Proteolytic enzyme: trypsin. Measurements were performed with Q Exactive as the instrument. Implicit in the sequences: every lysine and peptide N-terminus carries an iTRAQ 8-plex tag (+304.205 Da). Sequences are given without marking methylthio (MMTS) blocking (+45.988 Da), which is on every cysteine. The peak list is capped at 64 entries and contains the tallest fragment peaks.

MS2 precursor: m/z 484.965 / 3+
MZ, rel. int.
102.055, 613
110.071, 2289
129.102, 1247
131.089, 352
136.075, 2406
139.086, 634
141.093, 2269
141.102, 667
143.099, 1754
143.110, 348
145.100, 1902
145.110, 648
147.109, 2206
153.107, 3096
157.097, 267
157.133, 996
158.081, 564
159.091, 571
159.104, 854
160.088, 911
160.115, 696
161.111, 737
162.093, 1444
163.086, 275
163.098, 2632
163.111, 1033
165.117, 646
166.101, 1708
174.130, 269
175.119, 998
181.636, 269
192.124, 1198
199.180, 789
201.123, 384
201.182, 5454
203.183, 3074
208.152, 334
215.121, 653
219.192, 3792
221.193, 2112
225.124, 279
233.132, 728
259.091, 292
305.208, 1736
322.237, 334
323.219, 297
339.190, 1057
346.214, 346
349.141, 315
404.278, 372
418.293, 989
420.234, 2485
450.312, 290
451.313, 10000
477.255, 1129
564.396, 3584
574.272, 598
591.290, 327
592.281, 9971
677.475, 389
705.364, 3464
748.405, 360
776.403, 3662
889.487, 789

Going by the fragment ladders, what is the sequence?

A neutral mass of 1451.873 Da follows from the precursor at m/z 484.965 with charge 3+.

From the C-terminus, the y series, with water plus one proton (19.018) as its origin:
y1 451.313: +432.295 = K(+304.21)
y2 564.396: +113.083 = L/I
y3 677.475: +113.079 = L/I
From the last y ion to the whole peptide (MH+): 775.41 = an unread stretch

b series, read from the N-terminus, starting from a proton (1.007):
b1 420.234: +419.227 = D with the terminal +304.21
b2 477.255: +57.021 = G
b3 592.281: +115.026 = perhaps D
b4 705.364: +113.083 = L/I
b5 776.403: +71.039 = A
b6 889.487: +113.084 = L/I
Remainder from the last b ion to MH+ minus water: 545.38 = a gap, perhaps K(+304.21) + L/I

Reading, N- to C-terminus: DG[gap 115.026]LALLK (unresolved stretches are given as masses). Each L may be isoleucine.

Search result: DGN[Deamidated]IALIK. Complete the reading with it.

N[Deamidated] weighs 115.027, for the gap of 115.026.
Its calculated mass is 1451.881 Da, and the precursor gives 1451.873.

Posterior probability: 99%
Peak identities: y1 +K = 451.313 | y2 +I = 564.396 | y3 +L = 677.475 | b1 +D = 420.234 | b2 +G = 477.255 | b3 +N[Deamidated] = 592.281 | b4 +I = 705.364 | b5 +A = 776.403 | b6 +L = 889.487 | b3-H2O = 574.272 | a5 = 748.405 | whole tag = 305.208